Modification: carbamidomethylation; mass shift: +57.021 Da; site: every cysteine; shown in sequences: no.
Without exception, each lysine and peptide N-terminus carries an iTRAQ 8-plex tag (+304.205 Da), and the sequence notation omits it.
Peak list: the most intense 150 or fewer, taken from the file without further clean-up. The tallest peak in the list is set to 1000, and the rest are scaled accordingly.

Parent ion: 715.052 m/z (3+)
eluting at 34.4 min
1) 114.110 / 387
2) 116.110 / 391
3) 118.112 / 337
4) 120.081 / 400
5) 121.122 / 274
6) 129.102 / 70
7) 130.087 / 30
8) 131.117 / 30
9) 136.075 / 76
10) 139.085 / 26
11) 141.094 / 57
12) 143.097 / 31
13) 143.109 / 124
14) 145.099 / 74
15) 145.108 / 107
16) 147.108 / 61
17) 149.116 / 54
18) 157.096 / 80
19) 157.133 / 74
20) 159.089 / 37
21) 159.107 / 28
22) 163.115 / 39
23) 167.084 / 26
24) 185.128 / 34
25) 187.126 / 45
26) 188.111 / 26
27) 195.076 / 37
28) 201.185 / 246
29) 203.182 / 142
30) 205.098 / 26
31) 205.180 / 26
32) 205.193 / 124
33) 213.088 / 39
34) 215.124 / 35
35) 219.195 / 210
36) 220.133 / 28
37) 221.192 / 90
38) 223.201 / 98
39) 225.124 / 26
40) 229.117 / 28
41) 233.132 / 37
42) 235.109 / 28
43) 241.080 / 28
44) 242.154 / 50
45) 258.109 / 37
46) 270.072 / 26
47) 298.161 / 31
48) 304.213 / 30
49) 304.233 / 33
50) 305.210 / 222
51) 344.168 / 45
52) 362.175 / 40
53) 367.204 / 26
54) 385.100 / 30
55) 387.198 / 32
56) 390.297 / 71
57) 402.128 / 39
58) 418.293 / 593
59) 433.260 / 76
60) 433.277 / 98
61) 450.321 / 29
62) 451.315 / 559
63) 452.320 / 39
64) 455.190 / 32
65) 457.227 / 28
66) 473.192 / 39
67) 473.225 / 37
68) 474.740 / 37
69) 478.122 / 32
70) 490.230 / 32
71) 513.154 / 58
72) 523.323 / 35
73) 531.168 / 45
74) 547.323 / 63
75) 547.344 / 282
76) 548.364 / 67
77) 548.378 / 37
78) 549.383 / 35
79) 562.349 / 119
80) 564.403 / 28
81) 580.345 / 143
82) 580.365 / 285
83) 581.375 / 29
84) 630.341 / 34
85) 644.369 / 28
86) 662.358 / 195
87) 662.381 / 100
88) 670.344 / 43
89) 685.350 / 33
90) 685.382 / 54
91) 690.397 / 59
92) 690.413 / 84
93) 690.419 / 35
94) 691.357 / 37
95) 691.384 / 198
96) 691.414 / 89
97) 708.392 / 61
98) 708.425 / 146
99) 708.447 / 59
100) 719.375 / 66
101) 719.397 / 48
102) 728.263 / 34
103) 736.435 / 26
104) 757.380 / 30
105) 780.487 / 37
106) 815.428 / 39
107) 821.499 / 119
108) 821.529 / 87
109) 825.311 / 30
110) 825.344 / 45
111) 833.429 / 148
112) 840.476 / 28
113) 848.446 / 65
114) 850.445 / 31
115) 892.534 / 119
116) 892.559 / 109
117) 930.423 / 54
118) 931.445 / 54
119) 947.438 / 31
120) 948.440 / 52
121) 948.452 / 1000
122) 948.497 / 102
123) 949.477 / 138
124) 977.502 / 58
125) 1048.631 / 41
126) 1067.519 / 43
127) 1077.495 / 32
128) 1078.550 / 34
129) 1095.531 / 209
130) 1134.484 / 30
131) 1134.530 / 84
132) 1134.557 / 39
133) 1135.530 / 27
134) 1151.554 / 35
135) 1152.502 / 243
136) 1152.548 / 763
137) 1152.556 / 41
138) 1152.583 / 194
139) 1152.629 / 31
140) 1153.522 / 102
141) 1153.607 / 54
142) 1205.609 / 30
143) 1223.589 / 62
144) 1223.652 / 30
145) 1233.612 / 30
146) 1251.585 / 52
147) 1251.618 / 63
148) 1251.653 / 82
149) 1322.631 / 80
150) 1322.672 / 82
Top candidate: IEDGNDFGVAIQEK (prob. 0.99)
Monoisotopic mass: 2142.1418 Da; Intensity explained: 51%; Backbone bonds with an ion: 13 of 13; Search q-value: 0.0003; Source protein: Proteasome activator complex subunit 2 (PSME2, A0ABI7ZZT3); Protein positions: 146-159; Measured neutral mass: 2142.134 Da; Order not fixed by the main ion series: none
Explained peaks: 451.315 [y1], 580.365 [y2], 708.425 [y3], 821.499 [y4], 892.534 [y5], 1048.631 [y7], 418.293 [b1], 547.344 [b2], 662.358 [b3], 719.397 [b4], 833.429 [b5], 948.452 [b6], 1095.531 [b7], 1152.548 [b8], 1251.618 [b9], 1322.672 [b10], 562.349 [y2-H2O], 690.413 [y3-H2O], 691.384 [y3-NH3], 815.428 [b5-H2O], 931.445 [b6-NH3], 1077.495 [b7-H2O], 1134.530 [b8-H2O], 1233.612 [b9-H2O], 390.297 [a1], 129.102 [int GV-CO], 157.096 [int GV], 157.133 [int AI-CO], 185.128 [int AI], 205.098 [int FG], 258.109 [int QE], 402.128 [int DGND], 114.110 [tag reporter], 116.110 [tag reporter], 118.112 [tag reporter], 121.122 [tag reporter], 452.320 [y1 13C], 1135.530 [b8-H2O 13C]

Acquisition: This one is from Felis catus. Experimental condition: time: 7 days post-infection. Protein cleavage by trypsin. MS used: TripleTOF 5600.